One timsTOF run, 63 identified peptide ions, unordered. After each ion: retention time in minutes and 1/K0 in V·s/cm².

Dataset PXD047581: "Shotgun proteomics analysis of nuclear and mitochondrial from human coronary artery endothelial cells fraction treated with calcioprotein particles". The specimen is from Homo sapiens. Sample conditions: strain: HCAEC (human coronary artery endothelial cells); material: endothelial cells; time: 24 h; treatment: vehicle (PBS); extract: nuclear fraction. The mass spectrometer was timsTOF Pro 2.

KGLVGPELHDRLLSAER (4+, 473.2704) RT 21.3 min; 1/K0 = 0.820
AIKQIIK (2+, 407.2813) RT 9.2 min; 1/K0 = 0.760
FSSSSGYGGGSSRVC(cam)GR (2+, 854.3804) RT 9.3 min; 1/K0 = 1.146
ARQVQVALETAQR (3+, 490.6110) RT 13.5 min; 1/K0 = 0.794
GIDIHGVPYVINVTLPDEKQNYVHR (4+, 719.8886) RT 40.3 min; 1/K0 = 0.929
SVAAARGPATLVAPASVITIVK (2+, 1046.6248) RT 41.5 min; 1/K0 = 1.284
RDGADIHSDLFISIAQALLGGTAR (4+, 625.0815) RT 52.7 min; 1/K0 = 0.921
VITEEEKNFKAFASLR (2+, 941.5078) RT 27.7 min; 1/K0 = 1.184
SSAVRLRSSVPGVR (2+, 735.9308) RT 12.5 min; 1/K0 = 1.027
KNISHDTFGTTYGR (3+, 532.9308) RT 10.2 min; 1/K0 = 0.819
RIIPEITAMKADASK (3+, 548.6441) RT 21.9 min; 1/K0 = 0.852
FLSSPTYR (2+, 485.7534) RT 16.9 min; 1/K0 = 0.854
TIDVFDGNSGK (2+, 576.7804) RT 20.9 min; 1/K0 = 0.883
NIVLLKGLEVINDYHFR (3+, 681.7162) RT 44.9 min; 1/K0 = 0.949
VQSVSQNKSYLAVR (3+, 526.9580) RT 14.0 min; 1/K0 = 0.819
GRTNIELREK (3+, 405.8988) RT 8.1 min; 1/K0 = 0.727
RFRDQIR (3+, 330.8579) RT 7.6 min; 1/K0 = 0.686
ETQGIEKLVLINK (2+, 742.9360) RT 29.4 min; 1/K0 = 1.024
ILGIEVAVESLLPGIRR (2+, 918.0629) RT 51.8 min; 1/K0 = 1.220
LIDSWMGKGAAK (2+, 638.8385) RT 19.4 min; 1/K0 = 0.966
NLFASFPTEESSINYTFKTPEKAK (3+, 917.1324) RT 38.9 min; 1/K0 = 1.083
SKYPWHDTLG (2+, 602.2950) RT 18.4 min; 1/K0 = 0.907
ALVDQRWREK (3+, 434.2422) RT 11.2 min; 1/K0 = 0.701
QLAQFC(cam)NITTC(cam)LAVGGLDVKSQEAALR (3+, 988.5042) RT 44.8 min; 1/K0 = 1.187
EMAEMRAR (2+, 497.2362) RT 8.1 min; 1/K0 = 0.852
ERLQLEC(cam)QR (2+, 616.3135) RT 10.5 min; 1/K0 = 0.910
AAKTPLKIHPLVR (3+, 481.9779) RT 13.3 min; 1/K0 = 0.843
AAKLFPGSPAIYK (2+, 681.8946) RT 24.9 min; 1/K0 = 0.975
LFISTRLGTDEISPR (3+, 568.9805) RT 32.5 min; 1/K0 = 0.843
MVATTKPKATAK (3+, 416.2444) RT 7.2 min; 1/K0 = 0.780
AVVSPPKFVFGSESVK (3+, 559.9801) RT 32.8 min; 1/K0 = 0.841
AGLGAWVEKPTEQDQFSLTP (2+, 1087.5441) RT 43.6 min; 1/K0 = 1.195
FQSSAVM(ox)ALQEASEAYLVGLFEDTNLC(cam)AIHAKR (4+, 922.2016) RT 52.7 min; 1/K0 = 1.067
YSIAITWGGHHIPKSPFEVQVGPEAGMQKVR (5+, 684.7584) RT 38.1 min; 1/K0 = 0.997
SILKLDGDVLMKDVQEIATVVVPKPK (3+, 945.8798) RT 51.9 min; 1/K0 = 1.188
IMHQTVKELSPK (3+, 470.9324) RT 10.2 min; 1/K0 = 0.815
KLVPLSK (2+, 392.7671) RT 10.9 min; 1/K0 = 0.745
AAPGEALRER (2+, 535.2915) RT 8.6 min; 1/K0 = 0.897
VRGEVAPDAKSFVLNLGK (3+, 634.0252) RT 30.4 min; 1/K0 = 0.945
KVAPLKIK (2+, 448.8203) RT 8.6 min; 1/K0 = 0.824
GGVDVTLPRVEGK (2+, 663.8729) RT 23.1 min; 1/K0 = 0.959
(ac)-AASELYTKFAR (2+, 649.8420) RT 32.8 min; 1/K0 = 0.992
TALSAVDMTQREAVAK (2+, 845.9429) RT 20.5 min; 1/K0 = 1.108
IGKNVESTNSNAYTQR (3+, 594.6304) RT 9.3 min; 1/K0 = 0.830
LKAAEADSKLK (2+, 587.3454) RT 7.9 min; 1/K0 = 0.969
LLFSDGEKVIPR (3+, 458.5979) RT 29.6 min; 1/K0 = 0.828
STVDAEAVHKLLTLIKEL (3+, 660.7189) RT 51.8 min; 1/K0 = 0.880
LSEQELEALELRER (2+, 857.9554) RT 29.5 min; 1/K0 = 1.134
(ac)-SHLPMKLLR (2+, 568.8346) RT 25.5 min; 1/K0 = 0.931
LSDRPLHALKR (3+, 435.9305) RT 9.1 min; 1/K0 = 0.774
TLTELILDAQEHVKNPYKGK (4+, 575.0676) RT 35.7 min; 1/K0 = 0.853
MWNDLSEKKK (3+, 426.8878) RT 9.4 min; 1/K0 = 0.714
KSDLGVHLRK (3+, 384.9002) RT 8.1 min; 1/K0 = 0.712
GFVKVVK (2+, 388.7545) RT 10.4 min; 1/K0 = 0.761
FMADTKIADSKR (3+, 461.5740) RT 10.9 min; 1/K0 = 0.757
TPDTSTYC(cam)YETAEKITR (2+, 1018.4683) RT 20.1 min; 1/K0 = 1.170
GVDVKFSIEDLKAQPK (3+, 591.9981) RT 29.3 min; 1/K0 = 0.916
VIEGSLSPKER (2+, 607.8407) RT 10.6 min; 1/K0 = 0.967
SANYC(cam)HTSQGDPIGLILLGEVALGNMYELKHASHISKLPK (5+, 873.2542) RT 49.4 min; 1/K0 = 1.087
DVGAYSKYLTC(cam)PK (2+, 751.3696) RT 24.8 min; 1/K0 = 1.064
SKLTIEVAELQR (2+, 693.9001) RT 25.3 min; 1/K0 = 0.985
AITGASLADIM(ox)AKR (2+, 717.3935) RT 21.5 min; 1/K0 = 1.065
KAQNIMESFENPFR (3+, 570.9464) RT 36.1 min; 1/K0 = 0.828